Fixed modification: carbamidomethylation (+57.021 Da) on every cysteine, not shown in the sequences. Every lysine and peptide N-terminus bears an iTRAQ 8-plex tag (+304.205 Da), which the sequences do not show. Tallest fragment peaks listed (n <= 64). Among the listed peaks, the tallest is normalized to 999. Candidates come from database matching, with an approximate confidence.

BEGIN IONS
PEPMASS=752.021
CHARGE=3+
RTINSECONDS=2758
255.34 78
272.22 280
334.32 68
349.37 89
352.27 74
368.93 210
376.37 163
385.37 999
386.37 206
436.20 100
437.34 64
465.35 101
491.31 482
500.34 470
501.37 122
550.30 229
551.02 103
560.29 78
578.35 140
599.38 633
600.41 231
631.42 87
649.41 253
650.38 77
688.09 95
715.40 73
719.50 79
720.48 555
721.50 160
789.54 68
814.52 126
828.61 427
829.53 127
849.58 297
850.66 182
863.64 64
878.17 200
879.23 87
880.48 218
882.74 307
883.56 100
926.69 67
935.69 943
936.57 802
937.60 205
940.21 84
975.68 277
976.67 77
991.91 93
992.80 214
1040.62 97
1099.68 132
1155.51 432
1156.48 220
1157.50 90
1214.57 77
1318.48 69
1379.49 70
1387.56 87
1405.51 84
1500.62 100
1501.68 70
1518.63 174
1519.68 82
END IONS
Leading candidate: ADSAACCDYSLHVDIPR
ID confidence: 99%
Mods: only the fixed ones; Elemental formula: C87[13C]7H148N27[15N]O32S2; Calculated monoisotopic mass: 2253.0461 Da; Backbone bonds with an ion: 15 of 16; Protein match: Dihydropyrimidinase-related protein 4 (Dpysl4, Q62951); Residues whose order the peaks leave open: P16-R17
What each peak is: y2+ at 272.22; y6++ at 368.93; b1+ at 376.37; y3+ at 385.37; y3+ M+1 at 386.37; b2+ at 491.31; y4+ at 500.34; y4+ M+1 at 501.37; y9++ or a3+ at 550.30; b3-H2O+ at 560.29; b3+ at 578.35; y5+ at 599.38; y5+ M+1 at 600.41; b4-H2O+ at 631.42; b4+ at 649.41; b4+ M+1 at 650.38; y11++ at 688.09; y6-NH3+ at 719.50; b5+ at 720.48; b5+ M+1 at 721.50; b12++ at 828.61; y7+ at 849.58; y7+ M+1 at 850.66; b13++ at 878.17; b6+ at 880.48; y15++ at 882.74; b14-H2O++ at 926.69; b14++ at 935.69; y16++ at 940.21; b15++ at 991.91; b16++ or b7+ at 1040.62; y9+ at 1099.68; b8+ at 1155.51; b8+ M+1 at 1156.48; y10+ at 1214.57; b9+ at 1318.48; b10-H2O+ at 1387.56; b10+ at 1405.51; b11+ at 1518.63; b11+ M+1 at 1519.68

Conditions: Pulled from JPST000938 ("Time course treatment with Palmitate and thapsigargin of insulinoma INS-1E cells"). Biological source: Rattus rattus. The sample: material: INS-1E insulinoma cells; strain: INS-1E. For digestion, trypsin was used. Instrument: LTQ Orbitrap Velos; fragmentation: CID. Fragment masses are of low resolution, good to about 0.5 m/z.